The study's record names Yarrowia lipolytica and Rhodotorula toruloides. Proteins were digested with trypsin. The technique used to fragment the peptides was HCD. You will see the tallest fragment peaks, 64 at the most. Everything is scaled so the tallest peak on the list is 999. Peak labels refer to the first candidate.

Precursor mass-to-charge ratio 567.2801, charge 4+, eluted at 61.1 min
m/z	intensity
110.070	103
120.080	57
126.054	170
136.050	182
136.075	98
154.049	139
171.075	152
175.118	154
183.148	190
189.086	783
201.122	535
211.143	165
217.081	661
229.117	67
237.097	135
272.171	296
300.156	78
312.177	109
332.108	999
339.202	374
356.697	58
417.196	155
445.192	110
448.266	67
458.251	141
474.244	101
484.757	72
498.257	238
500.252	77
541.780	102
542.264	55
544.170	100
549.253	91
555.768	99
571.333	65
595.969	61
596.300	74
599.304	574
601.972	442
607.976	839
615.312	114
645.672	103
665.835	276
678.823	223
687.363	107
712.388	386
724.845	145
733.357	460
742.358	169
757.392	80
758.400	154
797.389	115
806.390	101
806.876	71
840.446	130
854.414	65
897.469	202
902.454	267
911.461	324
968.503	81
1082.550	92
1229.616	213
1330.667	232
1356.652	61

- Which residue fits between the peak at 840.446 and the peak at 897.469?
  For a gap of 57.023, the match is glycine (G), with residue mass 57.021.

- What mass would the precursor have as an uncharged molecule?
  Neutral mass: 2265.091 Da; formula: (m/z − 1.00728) × 4.

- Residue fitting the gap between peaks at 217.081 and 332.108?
  Gap of 115.027 observed, consistent with residue mass 115.027 for aspartate (D).

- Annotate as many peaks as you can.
  175.118 (y1); 312.177 (y2); 498.257 (y3); 599.304 (y4); 300.156 (y4 2+); 712.388 (y5); 356.697 (y5 2+); 840.446 (y6); 897.469 (y7); 742.358 (y12 2+); 806.390 (y13 2+); 911.461 (y15 2+); 607.976 (y15 3+); 645.672 (y16 3+); 217.081 (b2); 332.108 (b3); 445.192 (b4); 733.357 (y12-H2O 2+); 797.389 (y13-H2O 2+); 854.414 (y14-NH3 2+); 189.086 (a2); 417.196 (a4); 183.148 (int(IP-CO)); 201.122 (int(DI-CO)); 211.143 (int(IP)); 229.117 (int(DI)); 339.202 (int(PLQ)); 110.070 (immonium H); 120.080 (immonium F)

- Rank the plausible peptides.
  - SEDIPLQHTFNSGQITWHR: 99%

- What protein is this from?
  Aconitate hydratase, mitochondrial (Rt10032_c02g1077, A0A511K9M7, Rhodotorula toruloides), residues 752 to 770.

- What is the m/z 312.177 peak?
  The peak at m/z 312.177 is the ion y2, which here means the last 2 residues (HR), charge 1+.